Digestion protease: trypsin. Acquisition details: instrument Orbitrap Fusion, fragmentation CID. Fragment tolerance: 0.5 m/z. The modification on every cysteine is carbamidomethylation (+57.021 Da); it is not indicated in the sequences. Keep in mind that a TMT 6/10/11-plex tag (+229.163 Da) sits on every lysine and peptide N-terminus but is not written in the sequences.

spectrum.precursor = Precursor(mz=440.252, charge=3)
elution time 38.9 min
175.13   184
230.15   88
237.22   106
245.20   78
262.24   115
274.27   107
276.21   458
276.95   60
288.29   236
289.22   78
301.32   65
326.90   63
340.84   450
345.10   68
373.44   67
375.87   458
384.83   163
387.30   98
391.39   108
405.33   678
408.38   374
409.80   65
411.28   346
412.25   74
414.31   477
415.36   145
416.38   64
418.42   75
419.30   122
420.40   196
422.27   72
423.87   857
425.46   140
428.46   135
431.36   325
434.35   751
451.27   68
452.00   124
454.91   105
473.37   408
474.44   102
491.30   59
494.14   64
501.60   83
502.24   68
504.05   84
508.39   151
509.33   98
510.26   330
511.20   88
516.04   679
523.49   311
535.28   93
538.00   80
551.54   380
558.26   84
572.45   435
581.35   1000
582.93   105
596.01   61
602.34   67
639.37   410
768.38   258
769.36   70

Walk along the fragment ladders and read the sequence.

From precursor m/z 440.252 and charge 3+, the neutral mass comes to 1317.734 Da.

From a start of water plus a proton (19.018), the y ions read from the C-terminal end:
y1 175.13: +156.11 = R
y2 274.27: +99.14 = V
y3 411.28: +137.01 = H
y5 639.37: +228.09 = a gap (could be D + L/I, or E + V, or M + P, or N + N, in either order)
y6 768.38: +129.01 = E
Mass difference, last y ion to MH+: 550.36 = a gap, not read here

b ions in order from the N-terminus, measured from a proton (1.007):
b1 301.32: +300.31 = A with the terminal +229.16
b2 414.31: +112.99 = L/I

b 414.31 plus y 768.38 differs from the neutral mass plus two protons by 137.06 = H

These singly charged ions give only part of the sequence: ALHE[228.09 Da]HVR. Read L as L or I.

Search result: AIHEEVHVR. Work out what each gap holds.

EV weighs 228.111, for the gap of 228.09.
Peptide mass: 1317.736 Da (calculated).

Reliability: 0.99
Explained peaks: 175.13 = y1, 274.27 = y2, 276.21 = b3++, 301.32 = b1, 340.84 = b4++, 384.83 = y6++, 405.33 = b5++, 411.28 = y3, 412.25 = y3 iso1, 414.31 = b2, 415.36 = b2 iso1, 434.35 = precursor-H2O+++, 454.91 = b6++, 510.26 = y4 or y8++, 523.49 = b7++, 639.37 = y5, 768.38 = y6, 769.36 = y6 iso1